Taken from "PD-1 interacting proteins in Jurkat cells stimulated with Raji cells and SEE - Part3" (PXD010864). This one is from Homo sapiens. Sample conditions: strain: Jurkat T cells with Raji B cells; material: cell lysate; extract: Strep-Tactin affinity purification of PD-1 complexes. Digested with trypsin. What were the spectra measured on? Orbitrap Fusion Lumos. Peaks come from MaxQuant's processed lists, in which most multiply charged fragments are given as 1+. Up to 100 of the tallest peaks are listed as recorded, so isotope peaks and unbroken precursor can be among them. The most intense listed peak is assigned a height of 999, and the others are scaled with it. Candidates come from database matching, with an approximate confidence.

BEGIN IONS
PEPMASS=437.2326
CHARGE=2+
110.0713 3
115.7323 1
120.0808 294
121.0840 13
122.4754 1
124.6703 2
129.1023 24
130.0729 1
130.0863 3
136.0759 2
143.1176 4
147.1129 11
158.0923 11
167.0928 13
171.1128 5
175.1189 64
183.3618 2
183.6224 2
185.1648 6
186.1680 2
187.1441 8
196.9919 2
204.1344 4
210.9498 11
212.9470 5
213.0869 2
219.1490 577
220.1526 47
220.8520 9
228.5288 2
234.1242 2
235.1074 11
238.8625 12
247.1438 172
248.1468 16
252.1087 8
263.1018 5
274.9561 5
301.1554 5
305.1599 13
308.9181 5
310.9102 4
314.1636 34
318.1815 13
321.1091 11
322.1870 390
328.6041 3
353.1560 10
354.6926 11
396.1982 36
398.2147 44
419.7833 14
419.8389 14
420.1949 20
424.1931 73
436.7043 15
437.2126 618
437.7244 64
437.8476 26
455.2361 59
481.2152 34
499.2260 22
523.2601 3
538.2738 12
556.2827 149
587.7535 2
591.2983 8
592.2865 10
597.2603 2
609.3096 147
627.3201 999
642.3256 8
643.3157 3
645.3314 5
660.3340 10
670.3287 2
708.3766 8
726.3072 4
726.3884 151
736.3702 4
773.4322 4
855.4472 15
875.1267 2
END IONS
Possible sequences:
1. FVATGH[Carbamidomethyl]GK, 75%
Precursor neutral mass: 872.451 Da
Peak identities: immonium H (110.0713); immonium F (120.0808); immonium F isotope (121.0840); y1-H2O (129.1023); y1-NH3 (130.0863); VA-CO internal (143.1176); y1 (147.1129); VA internal (171.1128); y2 (204.1344); a2 (219.1490); a2 isotope (220.1526); b2 (247.1438); b2 isotope (248.1468); GH[Carbamidomethyl] internal (252.1087); y6-H2O²⁺ (305.1599); y6²⁺ (314.1636); b3 (318.1815); TGH[Carbamidomethyl] internal (353.1560); y7-H2O²⁺ (354.6926); y3 (398.2147); ATGH[Carbamidomethyl] internal (424.1931); y4 (455.2361); y5-H2O (538.2738); y5 (556.2827); y6-H2O (609.3096); y6 (627.3201); b6 (670.3287); y7-H2O (708.3766); y7 (726.3884)